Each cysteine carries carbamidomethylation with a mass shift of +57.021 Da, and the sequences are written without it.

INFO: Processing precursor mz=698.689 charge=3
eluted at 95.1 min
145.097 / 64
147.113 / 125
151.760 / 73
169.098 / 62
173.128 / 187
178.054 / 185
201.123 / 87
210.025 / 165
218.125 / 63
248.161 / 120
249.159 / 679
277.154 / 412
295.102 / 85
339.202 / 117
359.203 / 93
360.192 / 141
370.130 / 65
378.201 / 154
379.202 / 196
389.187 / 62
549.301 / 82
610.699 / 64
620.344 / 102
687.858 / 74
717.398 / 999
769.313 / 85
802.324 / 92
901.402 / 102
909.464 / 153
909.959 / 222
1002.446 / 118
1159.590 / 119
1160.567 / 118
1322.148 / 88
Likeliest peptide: YLTVQDSKNNDVPAGIMTK (confident)
Modified residues: none
Chemical formula: C90H148N24O31S
Share of listed intensity explained: 74%
Bonds covered: 10 of 18
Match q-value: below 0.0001
From protein: Acetyl-coenzyme A carboxylase carboxyl transferase subunit beta (accD, Q99TG2)
Species: Staphylococcus aureus
Neutral mass: 2093.045 Da
Stretches of unproven order: Y1-L2, V4-D6, S7-K8, N9-V12, G15-I16
Annotation: {"y1": 147.113, "y2": 248.161, "y3": 379.202, "y5": 549.301, "y6": 620.344, "y7": 717.398, "y7++": 359.203, "y11": 1159.590, "y13++": 687.858, "y17++": 909.464, "b2": 277.154, "b3": 378.201, "b3-H2O": 360.192, "a2": 249.159, "internal-PA": 169.098, "internal-TV-CO": 173.128, "internal-TV": 201.123, "internal-PAGI": 339.202, "y17++ M+1": 909.959}

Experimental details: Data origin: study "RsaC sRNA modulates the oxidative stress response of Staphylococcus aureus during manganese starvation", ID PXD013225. Taxonomy: Staphylococcus aureus. The sample: material: cytoplasmic proteins; method: label-free nanoLC-MS/MS. Digestion enzyme: trypsin.